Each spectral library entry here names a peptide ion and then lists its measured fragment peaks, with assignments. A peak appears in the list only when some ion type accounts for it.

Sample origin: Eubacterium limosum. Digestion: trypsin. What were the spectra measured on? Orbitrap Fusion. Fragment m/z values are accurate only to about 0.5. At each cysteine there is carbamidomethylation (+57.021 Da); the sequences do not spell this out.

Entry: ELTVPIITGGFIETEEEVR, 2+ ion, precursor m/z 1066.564
635.3 5 b6-H2O
661.2 3 y5
748.5 8 b7-H2O
766.4 4 b7
845.6 100 y15 2+
849.4 6 b8-H2O
891.4 15 y7
892.5 4 y7 isotope
895.1 21 y16 2+
945.6 6 y17 2+
1004.5 7 y8
1057.7 5 precursor-H2O 2+
1128.5 4 b11
1208.5 15 y10
1209.6 4 y10 isotope
1265.6 25 y11
1266.6 17 y11 isotope
1366.6 35 y12
1367.6 22 y12 isotope
1479.6 17 y13
1689.7 71 y15
1690.7 59 y15 isotope
Confidence: confident, 99%

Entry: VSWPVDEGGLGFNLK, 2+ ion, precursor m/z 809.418
355.1 19 b3-H2O
521.3 8 y4
578.3 17 y5
579.3 5 y5 isotope
623.3 50 y12 2+
691.3 4 y6
716.5 100 y13 2+
748.5 6 y7
800.2 32 precursor-H2O 2+
934.5 15 y9
1040.5 10 b10
1049.4 19 y10
1245.6 91 y12
1246.5 43 y12 isotope
Confidence: confident, 99%

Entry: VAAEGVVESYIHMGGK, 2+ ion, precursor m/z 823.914
261.2 5 y3
392.3 8 y4
400.4 4 a5
410.3 5 b5-H2O
428.3 9 b5
499.4 8 a6
509.3 6 b6-H2O
527.4 20 b6
529.3 23 y5
530.1 4 y5 isotope
626.5 7 b7
638.9 11 y12 2+
642.4 12 y6
703.3 9 y13 2+
739.2 35 y14 2+
755.5 4 b8
774.6 12 y15 2+
805.6 32 y7
806.5 17 y7 isotope
815.1 18 precursor-H2O 2+
842.5 4 b9
892.5 42 y8
893.6 14 y8 isotope
1003.6 11 y9-H2O
1005.6 5 b10
1021.5 69 y9
1022.5 16 y9 isotope
1100.5 4 b11-H2O
1102.6 5 y10-H2O
1120.6 100 y10
1121.7 37 y10 isotope
1219.7 13 y11
1220.6 5 y11 isotope
1255.7 15 b12
1256.7 11 b12 isotope
1258.7 4 y12-H2O
1276.7 31 y12
1277.8 12 y12 isotope
1386.7 17 b13
1405.7 8 y13
1443.7 9 b14
Confidence: confident, 99%

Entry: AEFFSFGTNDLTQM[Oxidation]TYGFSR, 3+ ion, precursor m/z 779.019
262.3 21 y2
348.2 20 b3
466.2 49 y4
467.2 17 y4 isotope
495.2 30 b4
582.2 20 b5
629.4 41 y5
630.3 18 y5 isotope
666.0 20 b12 2+
729.4 85 b6
804.3 97 y14 2+
877.4 100 y7
887.4 28 b8
921.1 89 y16 2+
926.7 50 b16-H2O 2+
935.6 34 b16 2+
964.0 31 b17 2+
994.6 44 y17 2+
1037.6 39 b18 2+
Confidence: confident, 99%